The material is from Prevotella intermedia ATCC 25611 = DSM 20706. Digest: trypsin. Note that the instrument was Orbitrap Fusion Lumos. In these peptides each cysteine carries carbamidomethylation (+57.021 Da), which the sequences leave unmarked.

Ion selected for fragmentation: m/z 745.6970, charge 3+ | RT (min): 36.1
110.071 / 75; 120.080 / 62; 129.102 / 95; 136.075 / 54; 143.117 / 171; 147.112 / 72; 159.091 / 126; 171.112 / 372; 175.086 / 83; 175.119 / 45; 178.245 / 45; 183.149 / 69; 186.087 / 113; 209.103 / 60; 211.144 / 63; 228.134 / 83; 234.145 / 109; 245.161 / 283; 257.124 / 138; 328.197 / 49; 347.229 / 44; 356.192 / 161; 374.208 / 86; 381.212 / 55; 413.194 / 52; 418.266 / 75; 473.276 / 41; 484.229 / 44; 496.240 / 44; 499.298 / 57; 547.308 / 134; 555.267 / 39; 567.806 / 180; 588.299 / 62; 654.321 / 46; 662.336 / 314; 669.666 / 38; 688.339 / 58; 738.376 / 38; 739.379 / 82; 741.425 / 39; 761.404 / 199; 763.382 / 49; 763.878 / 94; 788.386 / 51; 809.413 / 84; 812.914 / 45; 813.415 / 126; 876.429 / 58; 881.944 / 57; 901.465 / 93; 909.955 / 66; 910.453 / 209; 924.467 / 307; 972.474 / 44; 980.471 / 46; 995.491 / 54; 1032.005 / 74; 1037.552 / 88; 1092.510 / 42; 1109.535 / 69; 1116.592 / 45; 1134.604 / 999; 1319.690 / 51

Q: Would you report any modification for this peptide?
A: Yep: oxidation on W11.

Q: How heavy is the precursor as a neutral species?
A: Multiplying (m/z − 1.00728) by 3 gives a neutral mass of 2234.069 Da.

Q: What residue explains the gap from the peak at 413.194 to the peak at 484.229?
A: Gap of 71.035 observed, consistent with residue mass 71.037 for alanine (A).

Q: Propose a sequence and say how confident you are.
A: FQHAALAGGAW[Oxidation]NWANKDFSK (confidence 0.90)

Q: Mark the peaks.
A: imm. H 110.071, imm. F 120.080, y1-H2O+ 129.102, y1+ 147.112, imm. W 159.091, internal-AGG 186.087, y2+ 234.145, internal-AGGA 257.124, y3+ 381.212, b3+ 413.194, b4+ 484.229, y4+ 496.240, b5+ 555.267, y6+ 738.376, y7+ 809.413, y16++ 876.429, b10+ 924.467, y18++ 980.471, y8+ 995.491, y9-NH3+ 1092.510, y9+ 1109.535

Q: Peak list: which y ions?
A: y1, y2, y3, y4, y6, y7, y8, y9, y16 and y18.